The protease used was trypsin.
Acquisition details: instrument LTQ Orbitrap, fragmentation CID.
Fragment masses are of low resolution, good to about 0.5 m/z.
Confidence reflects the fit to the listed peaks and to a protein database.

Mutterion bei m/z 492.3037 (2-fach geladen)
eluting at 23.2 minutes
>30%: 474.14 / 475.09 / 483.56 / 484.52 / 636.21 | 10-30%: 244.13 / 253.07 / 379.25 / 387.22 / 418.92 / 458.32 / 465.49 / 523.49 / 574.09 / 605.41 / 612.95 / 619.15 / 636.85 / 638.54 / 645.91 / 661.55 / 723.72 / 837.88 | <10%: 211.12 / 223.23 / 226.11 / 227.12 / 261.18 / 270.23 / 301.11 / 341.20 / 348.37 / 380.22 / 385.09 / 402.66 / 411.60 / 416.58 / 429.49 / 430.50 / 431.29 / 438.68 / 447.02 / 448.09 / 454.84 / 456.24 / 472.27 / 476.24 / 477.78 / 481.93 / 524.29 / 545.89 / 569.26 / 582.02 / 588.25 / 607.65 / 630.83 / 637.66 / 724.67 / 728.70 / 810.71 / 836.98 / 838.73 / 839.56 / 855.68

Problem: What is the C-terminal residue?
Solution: Lysine, symbol K.

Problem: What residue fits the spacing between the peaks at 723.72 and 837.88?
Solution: Between the peaks lies a gap of 114.16, matching asparagine (N), for which the residue mass is 114.04.

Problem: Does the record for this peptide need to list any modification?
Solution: No, nothing to report.

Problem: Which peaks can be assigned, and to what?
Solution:
m/z 348.37: y3+ +SNK
m/z 728.70: y7+
m/z 523.49: b5+
m/z 723.72: b7+ +LS
m/z 837.88: b8+ +N
m/z 810.71: y8-NH3+
m/z 483.56: p-H2O++
m/z 724.67: b7+ 13C
m/z 838.73: b8+ 13C

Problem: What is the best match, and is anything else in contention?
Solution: RVPLGLSNK (probable, 95%)

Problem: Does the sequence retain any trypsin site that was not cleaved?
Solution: Total missed: 1 (after R1).

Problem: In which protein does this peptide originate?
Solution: Phosphate propanoyltransferase (CPZ25_020025, A0A4P9CCT2), residues 4 to 12.

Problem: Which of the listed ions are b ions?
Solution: b5, b7 and b8.